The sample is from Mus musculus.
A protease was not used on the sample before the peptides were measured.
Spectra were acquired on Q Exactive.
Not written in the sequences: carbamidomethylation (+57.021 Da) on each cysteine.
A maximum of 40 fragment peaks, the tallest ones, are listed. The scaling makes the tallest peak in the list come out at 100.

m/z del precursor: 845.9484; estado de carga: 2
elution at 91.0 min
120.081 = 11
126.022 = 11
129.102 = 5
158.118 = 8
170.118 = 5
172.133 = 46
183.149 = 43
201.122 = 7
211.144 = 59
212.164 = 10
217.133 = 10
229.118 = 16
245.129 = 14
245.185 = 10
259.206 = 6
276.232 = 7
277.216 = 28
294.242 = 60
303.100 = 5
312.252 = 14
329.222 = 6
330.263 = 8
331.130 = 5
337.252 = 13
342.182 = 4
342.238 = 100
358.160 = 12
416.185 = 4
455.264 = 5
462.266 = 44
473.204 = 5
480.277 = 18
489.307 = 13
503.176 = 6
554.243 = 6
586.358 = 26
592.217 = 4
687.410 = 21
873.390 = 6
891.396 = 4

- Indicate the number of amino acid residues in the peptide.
  Residues: 15.

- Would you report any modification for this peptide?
  Modifications to report: none.

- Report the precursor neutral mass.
  1689.882 Da; that is (m/z − 1.00728) times 2.

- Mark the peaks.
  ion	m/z
y2 +LL	245.185
y3 +P	342.238
y4 +F	489.307
y5 +P	586.358
y6 +T	687.410
b2 +VE	229.118
b3 +E	358.160
b8-H2O	873.390
a2	201.122
int PFP	342.182
int PFPL	455.264
immonium F	120.081

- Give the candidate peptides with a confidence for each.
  {"VEEFDASLLTPFPLL": "firm"}

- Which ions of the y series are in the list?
  y2, y3, y4, y5 and y6.

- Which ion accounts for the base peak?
  At m/z 342.238 the ion is y3, which denotes the last 3 residues (PLL), charge 1+.

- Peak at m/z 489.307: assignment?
  m/z 489.307 corresponds to y4, i.e. the last 4 residues (FPLL), charge 1+.